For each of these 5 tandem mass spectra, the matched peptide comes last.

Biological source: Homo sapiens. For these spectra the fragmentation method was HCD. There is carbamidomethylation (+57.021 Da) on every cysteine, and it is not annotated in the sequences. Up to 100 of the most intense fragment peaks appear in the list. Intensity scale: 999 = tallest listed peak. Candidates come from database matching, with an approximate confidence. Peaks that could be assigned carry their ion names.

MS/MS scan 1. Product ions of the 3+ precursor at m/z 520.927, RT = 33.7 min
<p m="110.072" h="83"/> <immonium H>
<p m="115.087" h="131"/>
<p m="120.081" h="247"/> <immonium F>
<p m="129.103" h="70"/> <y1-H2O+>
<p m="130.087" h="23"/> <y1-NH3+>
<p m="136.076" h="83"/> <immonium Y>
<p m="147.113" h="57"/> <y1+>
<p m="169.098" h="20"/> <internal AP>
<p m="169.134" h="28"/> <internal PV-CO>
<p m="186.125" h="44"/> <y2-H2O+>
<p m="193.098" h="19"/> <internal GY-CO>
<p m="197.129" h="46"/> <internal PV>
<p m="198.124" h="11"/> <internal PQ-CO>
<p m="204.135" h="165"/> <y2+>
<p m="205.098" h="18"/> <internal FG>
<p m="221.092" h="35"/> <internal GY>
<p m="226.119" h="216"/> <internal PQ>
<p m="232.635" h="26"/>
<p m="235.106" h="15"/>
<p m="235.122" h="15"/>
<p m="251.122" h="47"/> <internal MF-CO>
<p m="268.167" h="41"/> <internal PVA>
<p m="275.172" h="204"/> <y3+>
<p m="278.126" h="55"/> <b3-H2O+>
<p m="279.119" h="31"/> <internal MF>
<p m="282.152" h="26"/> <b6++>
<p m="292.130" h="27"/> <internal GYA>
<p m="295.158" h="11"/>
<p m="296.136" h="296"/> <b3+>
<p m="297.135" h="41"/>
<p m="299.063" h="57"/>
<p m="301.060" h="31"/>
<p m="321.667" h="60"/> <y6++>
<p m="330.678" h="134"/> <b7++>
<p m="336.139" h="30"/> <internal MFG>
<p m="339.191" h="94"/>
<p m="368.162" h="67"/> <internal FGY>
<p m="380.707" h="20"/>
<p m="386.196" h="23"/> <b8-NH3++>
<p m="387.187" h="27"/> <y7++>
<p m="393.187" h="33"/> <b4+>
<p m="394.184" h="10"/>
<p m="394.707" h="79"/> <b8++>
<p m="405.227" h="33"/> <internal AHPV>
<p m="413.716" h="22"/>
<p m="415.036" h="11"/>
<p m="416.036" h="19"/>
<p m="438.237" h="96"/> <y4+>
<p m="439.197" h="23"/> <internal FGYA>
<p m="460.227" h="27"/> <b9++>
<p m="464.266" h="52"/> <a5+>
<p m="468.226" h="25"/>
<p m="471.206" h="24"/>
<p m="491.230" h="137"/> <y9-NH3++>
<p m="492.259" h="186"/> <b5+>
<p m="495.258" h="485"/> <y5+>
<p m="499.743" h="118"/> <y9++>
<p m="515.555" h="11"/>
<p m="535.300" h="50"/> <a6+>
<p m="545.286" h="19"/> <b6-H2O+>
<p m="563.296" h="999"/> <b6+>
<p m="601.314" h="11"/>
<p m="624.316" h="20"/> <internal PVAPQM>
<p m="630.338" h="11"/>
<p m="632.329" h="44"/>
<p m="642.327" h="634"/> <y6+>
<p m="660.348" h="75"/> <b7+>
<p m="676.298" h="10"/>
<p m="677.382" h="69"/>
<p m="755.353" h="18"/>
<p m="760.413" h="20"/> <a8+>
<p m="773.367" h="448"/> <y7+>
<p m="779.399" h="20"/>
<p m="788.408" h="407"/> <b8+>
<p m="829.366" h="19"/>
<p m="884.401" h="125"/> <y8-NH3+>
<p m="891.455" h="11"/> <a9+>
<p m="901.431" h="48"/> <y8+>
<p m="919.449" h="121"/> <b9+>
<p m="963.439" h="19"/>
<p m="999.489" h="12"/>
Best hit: SAHPVAPQMFGYAGK, probability 99%
Molecular formula: C71H105N19O19S
Protein: Sterol carrier protein 2 (SCP2, P22307)
Order taken from the database: S1-H3

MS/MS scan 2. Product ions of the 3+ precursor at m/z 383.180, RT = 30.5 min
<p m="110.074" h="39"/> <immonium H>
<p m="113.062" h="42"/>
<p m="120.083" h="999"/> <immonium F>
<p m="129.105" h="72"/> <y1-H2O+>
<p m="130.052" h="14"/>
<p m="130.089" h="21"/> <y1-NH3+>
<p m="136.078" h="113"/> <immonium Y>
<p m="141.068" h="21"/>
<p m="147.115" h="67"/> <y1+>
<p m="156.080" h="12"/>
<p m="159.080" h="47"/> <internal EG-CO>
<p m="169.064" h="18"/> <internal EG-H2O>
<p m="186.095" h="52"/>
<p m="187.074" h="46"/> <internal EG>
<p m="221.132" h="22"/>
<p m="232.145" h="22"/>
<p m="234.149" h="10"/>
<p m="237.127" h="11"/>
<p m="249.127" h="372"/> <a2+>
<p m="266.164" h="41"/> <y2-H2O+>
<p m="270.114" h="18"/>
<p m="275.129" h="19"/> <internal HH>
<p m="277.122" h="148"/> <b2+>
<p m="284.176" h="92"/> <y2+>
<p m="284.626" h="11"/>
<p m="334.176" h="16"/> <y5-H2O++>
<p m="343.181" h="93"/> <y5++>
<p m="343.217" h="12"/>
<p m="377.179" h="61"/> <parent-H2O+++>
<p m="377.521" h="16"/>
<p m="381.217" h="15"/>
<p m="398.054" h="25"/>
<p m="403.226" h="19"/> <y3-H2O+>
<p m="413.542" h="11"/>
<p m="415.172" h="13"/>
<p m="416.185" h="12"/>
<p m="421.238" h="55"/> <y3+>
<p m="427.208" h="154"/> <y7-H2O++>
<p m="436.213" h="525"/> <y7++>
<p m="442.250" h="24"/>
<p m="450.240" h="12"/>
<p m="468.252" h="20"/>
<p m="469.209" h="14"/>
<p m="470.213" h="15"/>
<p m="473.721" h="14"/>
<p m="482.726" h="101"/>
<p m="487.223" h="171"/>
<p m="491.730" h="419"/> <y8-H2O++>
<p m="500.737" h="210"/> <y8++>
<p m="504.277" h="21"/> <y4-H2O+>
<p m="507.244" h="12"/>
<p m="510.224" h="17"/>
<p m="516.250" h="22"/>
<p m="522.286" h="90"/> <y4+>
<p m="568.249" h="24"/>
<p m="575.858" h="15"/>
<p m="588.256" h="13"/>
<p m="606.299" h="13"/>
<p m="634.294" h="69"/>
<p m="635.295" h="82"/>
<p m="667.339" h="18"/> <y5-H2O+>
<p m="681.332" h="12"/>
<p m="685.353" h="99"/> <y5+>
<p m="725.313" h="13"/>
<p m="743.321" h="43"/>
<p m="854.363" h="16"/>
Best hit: FEGEYTHHK, probability 99%
Molecular formula: C52H70N14O16
Protein: Methionine-R-sulfoxide reductase B3 (MSRB3, Q8IXL7)
Order taken from the database: G3-E4

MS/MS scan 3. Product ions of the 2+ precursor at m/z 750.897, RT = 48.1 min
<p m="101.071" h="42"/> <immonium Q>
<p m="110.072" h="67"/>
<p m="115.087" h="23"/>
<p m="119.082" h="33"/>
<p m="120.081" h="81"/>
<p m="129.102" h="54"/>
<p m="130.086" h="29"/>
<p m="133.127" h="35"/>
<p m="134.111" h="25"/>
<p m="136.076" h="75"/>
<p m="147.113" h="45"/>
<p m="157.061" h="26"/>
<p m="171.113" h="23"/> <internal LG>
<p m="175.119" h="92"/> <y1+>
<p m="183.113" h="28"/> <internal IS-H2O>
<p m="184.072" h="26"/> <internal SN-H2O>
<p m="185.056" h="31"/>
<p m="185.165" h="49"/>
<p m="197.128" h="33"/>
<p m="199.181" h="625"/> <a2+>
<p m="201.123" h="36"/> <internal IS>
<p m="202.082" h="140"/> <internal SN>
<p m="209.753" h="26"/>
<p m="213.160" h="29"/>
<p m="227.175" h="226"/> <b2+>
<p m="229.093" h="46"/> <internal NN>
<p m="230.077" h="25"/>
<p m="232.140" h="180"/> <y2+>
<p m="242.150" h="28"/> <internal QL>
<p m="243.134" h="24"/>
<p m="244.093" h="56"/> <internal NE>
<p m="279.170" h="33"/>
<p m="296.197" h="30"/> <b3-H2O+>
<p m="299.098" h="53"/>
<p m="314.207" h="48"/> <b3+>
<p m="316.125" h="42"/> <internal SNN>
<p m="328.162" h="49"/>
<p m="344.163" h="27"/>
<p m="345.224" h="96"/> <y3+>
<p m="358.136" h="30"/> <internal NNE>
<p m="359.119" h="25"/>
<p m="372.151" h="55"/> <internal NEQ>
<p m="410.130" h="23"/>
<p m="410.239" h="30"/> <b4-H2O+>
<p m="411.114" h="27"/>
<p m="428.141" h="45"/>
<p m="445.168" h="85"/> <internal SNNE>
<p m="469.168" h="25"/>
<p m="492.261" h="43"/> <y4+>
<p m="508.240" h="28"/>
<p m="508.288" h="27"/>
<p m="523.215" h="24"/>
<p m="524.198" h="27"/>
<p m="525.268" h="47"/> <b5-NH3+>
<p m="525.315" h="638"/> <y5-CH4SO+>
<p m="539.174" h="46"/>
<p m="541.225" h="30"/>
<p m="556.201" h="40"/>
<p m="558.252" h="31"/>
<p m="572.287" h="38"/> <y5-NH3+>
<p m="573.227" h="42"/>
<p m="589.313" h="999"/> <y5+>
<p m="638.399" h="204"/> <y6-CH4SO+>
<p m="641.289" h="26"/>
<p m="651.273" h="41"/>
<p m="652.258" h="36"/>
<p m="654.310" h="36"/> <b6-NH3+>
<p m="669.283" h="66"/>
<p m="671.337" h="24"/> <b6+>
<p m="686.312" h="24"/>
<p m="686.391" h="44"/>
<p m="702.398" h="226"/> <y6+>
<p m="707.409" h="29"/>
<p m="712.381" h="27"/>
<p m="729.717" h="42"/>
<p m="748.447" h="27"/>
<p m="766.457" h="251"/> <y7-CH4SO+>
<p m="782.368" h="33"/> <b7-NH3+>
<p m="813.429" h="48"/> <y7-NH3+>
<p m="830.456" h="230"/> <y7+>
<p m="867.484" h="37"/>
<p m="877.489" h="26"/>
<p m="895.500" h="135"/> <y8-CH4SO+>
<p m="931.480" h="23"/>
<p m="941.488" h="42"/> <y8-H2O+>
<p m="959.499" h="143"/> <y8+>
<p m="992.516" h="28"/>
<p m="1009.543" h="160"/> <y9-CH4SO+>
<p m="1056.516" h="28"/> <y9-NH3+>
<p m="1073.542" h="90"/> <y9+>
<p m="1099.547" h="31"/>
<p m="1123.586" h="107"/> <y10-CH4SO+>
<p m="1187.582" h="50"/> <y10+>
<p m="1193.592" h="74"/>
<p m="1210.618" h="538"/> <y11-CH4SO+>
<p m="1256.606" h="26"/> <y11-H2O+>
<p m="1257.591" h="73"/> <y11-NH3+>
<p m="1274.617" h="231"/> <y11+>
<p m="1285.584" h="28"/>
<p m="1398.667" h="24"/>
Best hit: LISNNEQLPM(+15.99)LGR, probability 99%
Molecular formula: C63H109N19O21S
Protein: HLA class II histocompatibility antigen gamma chain (CD74, P04233)
Order taken from the database: none

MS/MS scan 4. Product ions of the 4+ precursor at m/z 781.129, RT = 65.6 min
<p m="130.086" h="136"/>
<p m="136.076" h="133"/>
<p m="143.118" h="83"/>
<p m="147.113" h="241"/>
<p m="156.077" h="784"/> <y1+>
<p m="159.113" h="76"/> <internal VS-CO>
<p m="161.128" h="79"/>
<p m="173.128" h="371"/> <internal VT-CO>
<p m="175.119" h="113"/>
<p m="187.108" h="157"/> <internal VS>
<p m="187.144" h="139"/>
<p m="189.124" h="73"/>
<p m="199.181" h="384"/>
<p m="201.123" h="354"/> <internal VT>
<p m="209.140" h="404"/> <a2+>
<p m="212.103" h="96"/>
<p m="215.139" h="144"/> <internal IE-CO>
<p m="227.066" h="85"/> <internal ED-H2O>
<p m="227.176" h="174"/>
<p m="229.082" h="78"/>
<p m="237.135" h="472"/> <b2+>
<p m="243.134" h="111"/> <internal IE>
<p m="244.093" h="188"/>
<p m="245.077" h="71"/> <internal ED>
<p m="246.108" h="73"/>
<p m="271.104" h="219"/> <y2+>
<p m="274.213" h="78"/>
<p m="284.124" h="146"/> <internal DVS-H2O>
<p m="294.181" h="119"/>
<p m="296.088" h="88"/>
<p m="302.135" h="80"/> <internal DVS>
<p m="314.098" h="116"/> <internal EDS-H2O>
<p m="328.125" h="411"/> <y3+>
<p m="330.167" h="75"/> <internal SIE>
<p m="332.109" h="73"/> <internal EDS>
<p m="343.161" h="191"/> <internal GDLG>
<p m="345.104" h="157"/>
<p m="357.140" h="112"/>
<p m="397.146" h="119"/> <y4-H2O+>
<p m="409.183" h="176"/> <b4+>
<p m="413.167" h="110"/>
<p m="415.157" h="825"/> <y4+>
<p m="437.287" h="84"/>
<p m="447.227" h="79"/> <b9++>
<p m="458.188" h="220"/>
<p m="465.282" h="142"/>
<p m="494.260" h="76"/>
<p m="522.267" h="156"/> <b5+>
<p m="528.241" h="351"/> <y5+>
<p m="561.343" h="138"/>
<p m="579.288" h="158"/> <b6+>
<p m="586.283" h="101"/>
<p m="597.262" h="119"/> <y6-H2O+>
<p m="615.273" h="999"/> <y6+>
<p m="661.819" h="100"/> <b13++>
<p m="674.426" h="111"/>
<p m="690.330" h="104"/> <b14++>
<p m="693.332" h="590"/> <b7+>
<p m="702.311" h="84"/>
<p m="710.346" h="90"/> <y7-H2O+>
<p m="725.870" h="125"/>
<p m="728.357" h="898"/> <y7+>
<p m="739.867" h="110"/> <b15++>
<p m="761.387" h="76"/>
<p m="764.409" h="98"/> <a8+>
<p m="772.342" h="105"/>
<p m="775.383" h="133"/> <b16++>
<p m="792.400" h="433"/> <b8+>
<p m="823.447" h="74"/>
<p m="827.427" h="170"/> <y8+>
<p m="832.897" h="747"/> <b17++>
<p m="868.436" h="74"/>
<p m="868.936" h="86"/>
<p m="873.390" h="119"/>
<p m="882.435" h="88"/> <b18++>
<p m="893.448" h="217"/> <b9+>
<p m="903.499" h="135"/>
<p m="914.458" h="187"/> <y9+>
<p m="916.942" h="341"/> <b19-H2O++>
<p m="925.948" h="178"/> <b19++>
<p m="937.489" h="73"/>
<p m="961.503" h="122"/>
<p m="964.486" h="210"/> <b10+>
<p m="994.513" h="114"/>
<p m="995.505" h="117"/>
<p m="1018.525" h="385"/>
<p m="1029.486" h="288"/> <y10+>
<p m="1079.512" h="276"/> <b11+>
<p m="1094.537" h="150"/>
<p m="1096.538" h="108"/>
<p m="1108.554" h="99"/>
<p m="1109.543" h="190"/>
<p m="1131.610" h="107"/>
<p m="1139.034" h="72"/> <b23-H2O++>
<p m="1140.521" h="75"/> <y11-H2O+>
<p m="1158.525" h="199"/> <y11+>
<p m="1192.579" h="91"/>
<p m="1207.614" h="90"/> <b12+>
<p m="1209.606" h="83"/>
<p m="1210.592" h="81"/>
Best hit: HVGDLGNVTADKDGVADVSIEDSVISLSGDH, probability 99%
Molecular formula: C130H209N37O52
Protein: Superoxide dismutase [Cu-Zn] (SOD1, P00441)
Order taken from the database: H1-V2, G3-D4

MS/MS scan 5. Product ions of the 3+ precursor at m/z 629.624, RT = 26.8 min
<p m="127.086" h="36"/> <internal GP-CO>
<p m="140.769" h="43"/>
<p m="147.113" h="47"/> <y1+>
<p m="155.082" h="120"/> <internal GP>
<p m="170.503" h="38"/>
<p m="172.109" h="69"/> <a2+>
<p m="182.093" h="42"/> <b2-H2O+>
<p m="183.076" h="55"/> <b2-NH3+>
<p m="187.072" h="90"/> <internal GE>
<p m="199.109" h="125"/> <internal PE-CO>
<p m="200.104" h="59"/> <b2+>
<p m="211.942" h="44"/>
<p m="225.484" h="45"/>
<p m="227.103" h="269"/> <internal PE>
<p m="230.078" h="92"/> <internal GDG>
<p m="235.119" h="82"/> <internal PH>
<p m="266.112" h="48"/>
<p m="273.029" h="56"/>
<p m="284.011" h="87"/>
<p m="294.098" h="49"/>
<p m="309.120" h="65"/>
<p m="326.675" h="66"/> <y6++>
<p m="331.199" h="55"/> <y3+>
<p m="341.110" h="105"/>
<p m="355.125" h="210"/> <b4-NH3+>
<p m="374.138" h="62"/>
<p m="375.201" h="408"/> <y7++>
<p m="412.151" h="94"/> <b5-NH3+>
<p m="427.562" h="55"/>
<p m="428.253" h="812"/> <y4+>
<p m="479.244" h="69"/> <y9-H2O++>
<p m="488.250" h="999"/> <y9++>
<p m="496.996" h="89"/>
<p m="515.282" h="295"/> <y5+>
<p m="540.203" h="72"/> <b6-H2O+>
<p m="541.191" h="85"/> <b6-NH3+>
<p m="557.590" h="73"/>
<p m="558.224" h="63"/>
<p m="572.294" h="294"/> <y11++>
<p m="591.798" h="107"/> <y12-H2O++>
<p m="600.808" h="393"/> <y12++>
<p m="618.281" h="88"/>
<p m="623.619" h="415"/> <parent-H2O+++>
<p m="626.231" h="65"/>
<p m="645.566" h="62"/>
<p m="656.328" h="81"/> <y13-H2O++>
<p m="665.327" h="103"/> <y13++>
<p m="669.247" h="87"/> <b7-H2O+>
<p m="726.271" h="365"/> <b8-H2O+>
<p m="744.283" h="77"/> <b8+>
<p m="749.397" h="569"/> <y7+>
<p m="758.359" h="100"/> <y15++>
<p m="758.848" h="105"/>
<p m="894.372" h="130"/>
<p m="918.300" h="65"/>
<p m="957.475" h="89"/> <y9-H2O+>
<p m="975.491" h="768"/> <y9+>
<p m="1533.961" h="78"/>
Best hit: QAGDGEEGPAPEPHSPPSK, probability 99%
Molecular formula: C79H119N23O31
Protein: Proline-rich transmembrane protein 2 (PRRT2, Q7Z6L0)
Order taken from the database: Q1-A2, G3-D4, G5-E6, P9-A10, P11-E12, P17-S18